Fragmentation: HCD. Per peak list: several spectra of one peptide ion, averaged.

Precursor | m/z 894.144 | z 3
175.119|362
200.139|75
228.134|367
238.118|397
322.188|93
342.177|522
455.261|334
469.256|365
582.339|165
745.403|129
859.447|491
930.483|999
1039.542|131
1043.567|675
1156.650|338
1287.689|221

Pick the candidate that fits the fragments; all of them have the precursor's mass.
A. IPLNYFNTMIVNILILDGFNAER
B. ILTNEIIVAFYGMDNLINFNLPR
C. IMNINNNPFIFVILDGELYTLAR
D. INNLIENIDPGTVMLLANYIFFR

Selected: D, INNLIENIDPGTVMLLANYIFFR.

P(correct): 0.99
Peak annotations:
y1: 175.119
a2: 200.139
b2: 228.134
y2: 322.188
b3: 342.177
b4: 455.261
y3: 469.256
y4: 582.339
y5: 745.403
y6: 859.447
y7: 930.483
b9: 1039.542
y8: 1043.567
y9: 1156.650
y10: 1287.689